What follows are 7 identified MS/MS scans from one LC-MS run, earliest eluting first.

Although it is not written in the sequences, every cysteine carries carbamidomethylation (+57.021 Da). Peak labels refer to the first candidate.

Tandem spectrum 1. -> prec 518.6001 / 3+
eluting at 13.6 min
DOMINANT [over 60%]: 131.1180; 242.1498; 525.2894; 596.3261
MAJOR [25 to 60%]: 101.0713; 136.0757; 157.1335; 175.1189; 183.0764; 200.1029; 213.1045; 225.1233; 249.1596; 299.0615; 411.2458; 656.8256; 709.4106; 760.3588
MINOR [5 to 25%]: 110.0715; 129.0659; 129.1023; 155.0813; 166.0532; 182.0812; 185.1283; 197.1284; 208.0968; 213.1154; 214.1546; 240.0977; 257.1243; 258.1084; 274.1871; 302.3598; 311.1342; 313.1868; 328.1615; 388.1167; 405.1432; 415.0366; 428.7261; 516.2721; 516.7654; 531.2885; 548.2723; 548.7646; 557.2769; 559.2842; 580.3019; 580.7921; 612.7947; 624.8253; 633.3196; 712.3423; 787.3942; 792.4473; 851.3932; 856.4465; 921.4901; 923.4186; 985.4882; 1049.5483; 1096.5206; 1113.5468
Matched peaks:
175.12 y1 +R
274.19 y2 +V
411.25 y3 +H
525.29 y4 +N
596.33 y5 +A
709.41 y6 +L
856.45 y7 +M[Oxidation]
428.73 y7++
985.49 y8 +E
1113.55 y9 +Q
557.28 y9++
656.83 y11++ +AQ
242.15 b2 +LQ
313.19 b3 +A
792.45 y7-CH4SO
921.49 y8-CH4SO
1049.55 y9-CH4SO
1096.52 y9-NH3
548.27 y9-H2O++
548.76 y9-NH3++
612.79 y10-NH3++
624.83 y11-CH4SO++
712.34 y12-NH3++
225.12 b2-NH3
214.15 a2
157.13 internal LA-CO
185.13 internal LA
200.10 internal QA
240.10 internal QE-H2O
257.12 internal QQ
258.11 internal QE
328.16 internal QAQ
405.14 internal QEM[Oxidation]
101.07 Imm-Q
110.07 Imm-H
Plausible peptides:
  LQAQQEM[Oxidation]LANHVR (confidence 0.99)
PTMs: oxidation on M7; Cleavages seen: 11 of 12

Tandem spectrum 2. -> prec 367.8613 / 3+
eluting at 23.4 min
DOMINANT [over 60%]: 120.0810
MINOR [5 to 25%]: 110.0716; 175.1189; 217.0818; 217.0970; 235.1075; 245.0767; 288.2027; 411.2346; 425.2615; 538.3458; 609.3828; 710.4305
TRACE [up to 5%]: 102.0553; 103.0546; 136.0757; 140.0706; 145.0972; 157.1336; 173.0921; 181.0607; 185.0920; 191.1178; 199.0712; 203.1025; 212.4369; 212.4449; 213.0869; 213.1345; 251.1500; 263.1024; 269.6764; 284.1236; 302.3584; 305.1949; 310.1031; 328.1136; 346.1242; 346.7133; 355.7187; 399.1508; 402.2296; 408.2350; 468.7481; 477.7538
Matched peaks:
175.12 y1 +R
288.20 y2 +L
425.26 y3 +H
213.13 y3++
538.35 y4 +L
269.68 y4++
609.38 y5 +A
305.19 y5++
710.43 y6 +T
355.72 y6++
477.75 y8++ +DE
263.10 b2 +FD
408.24 y3-NH3
346.71 y6-H2O++
411.23 y7-H2O++
468.75 y8-H2O++
235.11 a2
145.10 internal TA-CO
173.09 internal TA
217.08 internal DE-CO
245.08 internal DE
251.15 internal LH
328.11 internal DET-H2O
346.12 internal DET
102.06 Imm-E
110.07 Imm-H
120.08 Imm-F
Plausible peptides:
  FDETALHLR (confidence 0.99)
PTMs: none; Cleavages seen: 8 of 8

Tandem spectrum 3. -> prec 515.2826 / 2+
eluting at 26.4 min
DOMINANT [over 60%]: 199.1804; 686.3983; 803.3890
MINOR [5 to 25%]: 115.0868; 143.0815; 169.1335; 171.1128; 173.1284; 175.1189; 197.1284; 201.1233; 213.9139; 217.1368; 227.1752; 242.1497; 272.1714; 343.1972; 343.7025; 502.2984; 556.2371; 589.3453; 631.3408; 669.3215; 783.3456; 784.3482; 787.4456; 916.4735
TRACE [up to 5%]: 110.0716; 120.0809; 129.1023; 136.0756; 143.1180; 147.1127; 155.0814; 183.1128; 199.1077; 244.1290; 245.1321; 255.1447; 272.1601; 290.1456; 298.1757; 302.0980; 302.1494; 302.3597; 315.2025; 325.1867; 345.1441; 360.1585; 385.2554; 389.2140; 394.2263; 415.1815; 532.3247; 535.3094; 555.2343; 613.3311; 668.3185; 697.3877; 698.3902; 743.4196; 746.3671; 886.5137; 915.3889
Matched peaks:
175.12 y1 +R
290.15 y2 +D
389.21 y3 +V
502.30 y4 +L
631.34 y5 +E
746.37 y6 +D
803.39 y7 +G
916.47 y8 +I
227.18 b2 +LI
613.33 y5-H2O
199.18 a2
302.10 internal GDE
415.18 internal IGDE
Plausible peptides:
  LIGDELVDR (confidence 0.99)
PTMs: none; Cleavages seen: 8 of 8
Looks chimeric with: LMDLGCYR, 2+, precursor 514.24. Ions: b2 245.13, b3 360.16, y4 555.23, y5 668.32, y6 783.35

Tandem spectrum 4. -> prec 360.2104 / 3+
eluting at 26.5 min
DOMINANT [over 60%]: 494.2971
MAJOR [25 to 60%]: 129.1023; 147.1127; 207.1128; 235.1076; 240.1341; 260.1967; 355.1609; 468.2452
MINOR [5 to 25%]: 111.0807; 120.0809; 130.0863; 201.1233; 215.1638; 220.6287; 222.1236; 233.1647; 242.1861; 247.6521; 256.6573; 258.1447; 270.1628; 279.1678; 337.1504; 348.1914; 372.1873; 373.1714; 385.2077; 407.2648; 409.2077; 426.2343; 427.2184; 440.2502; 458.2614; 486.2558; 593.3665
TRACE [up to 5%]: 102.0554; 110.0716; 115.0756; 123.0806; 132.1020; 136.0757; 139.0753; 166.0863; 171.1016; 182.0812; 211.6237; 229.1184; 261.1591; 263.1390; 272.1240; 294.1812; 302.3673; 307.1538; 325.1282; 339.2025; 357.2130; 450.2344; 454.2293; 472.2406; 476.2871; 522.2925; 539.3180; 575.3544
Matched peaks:
147.11 y1 +K
260.20 y2 +I
407.26 y3 +F
494.30 y4 +S
247.65 y4++
593.37 y5 +V
258.14 b2 +EK
373.17 b3 +D
486.26 b4 +I
129.10 y1-H2O
130.09 y1-NH3
242.19 y2-H2O
476.29 y4-H2O
575.35 y5-H2O
240.13 b2-H2O
355.16 b3-H2O
468.25 b4-H2O
102.06 a1
458.26 a4
201.12 internal DI-CO
207.11 internal SF-CO
229.12 internal DI
233.16 internal FI-CO
235.11 internal SF
261.16 internal FI
348.19 internal SFI
357.21 internal KDI
120.08 Imm-F
Plausible peptides:
  EKDIVSFIK (confidence 0.99)
PTMs: none; Cleavages seen: 7 of 8

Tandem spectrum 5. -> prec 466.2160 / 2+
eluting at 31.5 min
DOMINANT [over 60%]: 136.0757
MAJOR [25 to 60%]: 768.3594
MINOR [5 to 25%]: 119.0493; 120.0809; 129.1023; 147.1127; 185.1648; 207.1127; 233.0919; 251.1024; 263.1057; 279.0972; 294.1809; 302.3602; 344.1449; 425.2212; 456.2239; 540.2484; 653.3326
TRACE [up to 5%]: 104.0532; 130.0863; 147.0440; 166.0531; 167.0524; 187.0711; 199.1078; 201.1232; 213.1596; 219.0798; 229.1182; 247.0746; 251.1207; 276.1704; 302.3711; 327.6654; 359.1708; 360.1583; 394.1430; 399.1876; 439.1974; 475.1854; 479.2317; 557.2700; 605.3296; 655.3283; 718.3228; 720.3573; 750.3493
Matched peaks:
147.11 y1 +K
294.18 y2 +F
425.22 y3 +M
540.25 y4 +D
653.33 y5 +I
768.36 y6 +D
279.10 b2 +YD
129.10 y1-H2O
130.09 y1-NH3
276.17 y2-H2O
750.35 y6-H2O
251.10 a2
201.12 internal DI-CO
219.08 internal DM-CO
229.12 internal DI
247.07 internal DM
344.14 internal DID
360.16 internal IDM
394.14 internal DMF
475.19 internal DIDM
104.05 Imm-M
120.08 Imm-F
136.08 Imm-Y
Plausible peptides:
  YDIDMFK (confidence 0.99)
PTMs: none; Cleavages seen: 6 of 6; Protein: NADH-quinone oxidoreductase subunit I (nuoI, Q5ZRU6)

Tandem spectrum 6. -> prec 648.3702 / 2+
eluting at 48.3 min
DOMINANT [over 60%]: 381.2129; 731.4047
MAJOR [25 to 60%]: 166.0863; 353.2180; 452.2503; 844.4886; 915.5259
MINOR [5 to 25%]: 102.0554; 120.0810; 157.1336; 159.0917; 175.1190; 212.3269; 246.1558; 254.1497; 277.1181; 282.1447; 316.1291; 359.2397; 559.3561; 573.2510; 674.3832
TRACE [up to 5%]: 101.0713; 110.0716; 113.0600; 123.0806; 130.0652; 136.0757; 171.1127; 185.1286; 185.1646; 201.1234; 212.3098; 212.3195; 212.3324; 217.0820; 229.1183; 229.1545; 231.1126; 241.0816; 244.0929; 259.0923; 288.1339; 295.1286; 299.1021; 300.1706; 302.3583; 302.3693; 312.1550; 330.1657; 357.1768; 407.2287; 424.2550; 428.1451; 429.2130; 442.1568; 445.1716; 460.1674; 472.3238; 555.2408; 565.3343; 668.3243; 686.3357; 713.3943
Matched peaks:
175.12 y1 +R
246.16 y2 +A
359.24 y3 +I
472.32 y4 +I
559.36 y5 +S
674.38 y6 +D
731.40 y7 +G
844.49 y8 +I
915.53 y9 +A
282.14 b3 +[Gln->pyro-Glu]-QGI
381.21 b4 +V
452.25 b5 +A
565.33 b6 +I
713.39 y7-H2O
254.15 a3
353.22 a4
424.26 a5
157.13 internal AI-CO
171.11 internal GI
185.13 internal AI
201.12 internal SI
357.18 internal AIGD
101.07 Imm-Q
Plausible peptides:
  [Gln->pyro-Glu]-QGIVAIGDSIIAR (confidence 0.99)
PTMs: cyclisation to pyroglutamate on the N-terminus; Cleavages seen: 10 of 12

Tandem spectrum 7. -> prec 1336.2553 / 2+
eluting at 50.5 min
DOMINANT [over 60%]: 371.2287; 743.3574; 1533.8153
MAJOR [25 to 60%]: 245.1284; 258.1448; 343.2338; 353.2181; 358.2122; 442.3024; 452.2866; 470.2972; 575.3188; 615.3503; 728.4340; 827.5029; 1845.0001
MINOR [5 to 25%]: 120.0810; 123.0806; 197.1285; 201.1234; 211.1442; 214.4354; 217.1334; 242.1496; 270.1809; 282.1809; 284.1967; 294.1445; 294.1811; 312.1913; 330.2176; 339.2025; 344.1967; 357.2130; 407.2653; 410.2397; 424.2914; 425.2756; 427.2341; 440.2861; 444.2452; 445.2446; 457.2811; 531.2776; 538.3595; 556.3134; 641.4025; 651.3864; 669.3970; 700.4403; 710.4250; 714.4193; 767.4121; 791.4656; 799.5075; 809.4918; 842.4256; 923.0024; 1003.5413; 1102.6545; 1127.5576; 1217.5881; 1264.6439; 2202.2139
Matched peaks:
444.25 y4
531.28 y5 +S
743.36 y7 +PD
842.43 y8 +V
1127.56 y11 +GEV
1533.82 y15
767.41 y15++
1845.00 y18 +PTI
923.00 y18++
2202.21 y21 +PFI
201.12 b2 +SL
258.14 b3 +G
371.23 b4 +I
470.30 b5 +V
714.42 b7 +PF
827.50 b8 +I
353.22 b4-H2O
452.29 b5-H2O
809.49 b8-H2O
343.23 a4
442.30 a5
799.51 a8
197.13 internal VP
211.14 internal IP
217.13 internal PF-CO
245.13 internal PF
270.18 internal GIV
284.20 internal LGI
294.18 internal IPT-H2O
312.19 internal IPT
344.20 internal VPF
358.21 internal PFI
407.27 internal PPIV
425.28 internal IPTI
457.28 internal IVPF
556.31 internal PFIPT
669.40 internal PFIPTI
120.08 Imm-F
Plausible peptides:
  SLGIVPFIPTIPPIVGEVVPDSPAEK (confidence 0.90)
PTMs: none; Cleavages seen: 12 of 25

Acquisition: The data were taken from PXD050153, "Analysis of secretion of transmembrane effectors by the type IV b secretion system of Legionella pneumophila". Sampled organism(s): Legionella pneumophila. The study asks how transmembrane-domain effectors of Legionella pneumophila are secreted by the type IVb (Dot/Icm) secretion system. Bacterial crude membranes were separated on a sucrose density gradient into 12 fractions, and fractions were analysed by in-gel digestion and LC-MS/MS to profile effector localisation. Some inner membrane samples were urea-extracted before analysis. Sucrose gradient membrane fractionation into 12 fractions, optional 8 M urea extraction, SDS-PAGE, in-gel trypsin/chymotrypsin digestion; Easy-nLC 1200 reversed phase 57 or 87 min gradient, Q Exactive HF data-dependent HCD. The digestion used trypsin. Method used for fragmentation: HCD.